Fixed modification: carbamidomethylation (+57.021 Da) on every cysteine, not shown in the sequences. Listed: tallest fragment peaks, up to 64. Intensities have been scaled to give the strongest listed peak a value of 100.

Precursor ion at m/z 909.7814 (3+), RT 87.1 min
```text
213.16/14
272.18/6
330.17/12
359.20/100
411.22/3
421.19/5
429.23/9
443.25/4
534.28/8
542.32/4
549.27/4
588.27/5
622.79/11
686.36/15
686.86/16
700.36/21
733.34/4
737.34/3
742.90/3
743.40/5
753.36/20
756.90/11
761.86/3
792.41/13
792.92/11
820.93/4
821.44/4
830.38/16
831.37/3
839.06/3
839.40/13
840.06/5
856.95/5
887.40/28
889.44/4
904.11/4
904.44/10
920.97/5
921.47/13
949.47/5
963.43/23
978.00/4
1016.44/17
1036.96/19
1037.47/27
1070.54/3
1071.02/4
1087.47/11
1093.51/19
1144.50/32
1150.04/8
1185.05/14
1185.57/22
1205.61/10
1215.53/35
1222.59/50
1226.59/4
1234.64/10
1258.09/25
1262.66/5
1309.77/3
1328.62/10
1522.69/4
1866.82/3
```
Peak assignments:
m/z 359.20: y3 +PSR
m/z 588.27: y6 +GGD
m/z 830.38: y9 +GGQ
m/z 887.40: y10 +G
m/z 1016.44: y11 +E
m/z 1087.47: y12 +A
m/z 1144.50: y13 +G
m/z 1215.53: y14 +A
m/z 1328.62: y15 +L
m/z 733.34: y16(2+) +H
m/z 1522.69: y17 +G
m/z 761.86: y17(2+)
m/z 963.43: y20(2+) +HEH
m/z 1036.96: y21(2+) +F
m/z 1093.51: y22(2+) +L
m/z 1150.04: y23(2+) +L
m/z 1258.09: y25(2+) +SE
m/z 839.06: y25(3+)
m/z 213.16: b2 +LV
m/z 429.23: b4 +SE
m/z 542.32: b5 +L
m/z 1205.61: b10
m/z 1262.66: b11 +G
m/z 700.36: b12(2+) +H
m/z 756.90: b13(2+) +L
m/z 792.41: b14(2+) +A
m/z 820.93: b15(2+) +G
m/z 920.97: b17(2+) +AE
m/z 949.47: b18(2+) +G
m/z 978.00: b19(2+) +G
m/z 1070.54: b21(2+) +GQ
m/z 1185.05: b24(2+) +GGD
m/z 411.22: b4-H2O
m/z 904.11: precursor-NH3(3+)
m/z 330.17: internal-SEL
m/z 443.25: internal-SELL
m/z 904.44: precursor-NH3(3+) isotope
m/z 1037.47: y21(2+) isotope
Best hit: LVSELLFHEHGHLAGAEGGGQGGDPSR
Conf.: 99%
Formula: C117H179N37O39 | Theoretical neutral mass: 2726.3161 Da | Precursor mass error: +2.3 ppm | Explained intensity: 68% | Protein's organism: Homo sapiens

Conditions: The sample comes from Homo sapiens. Sample conditions: strain: LoVo. Protease: trypsin. Dissociation method: HCD.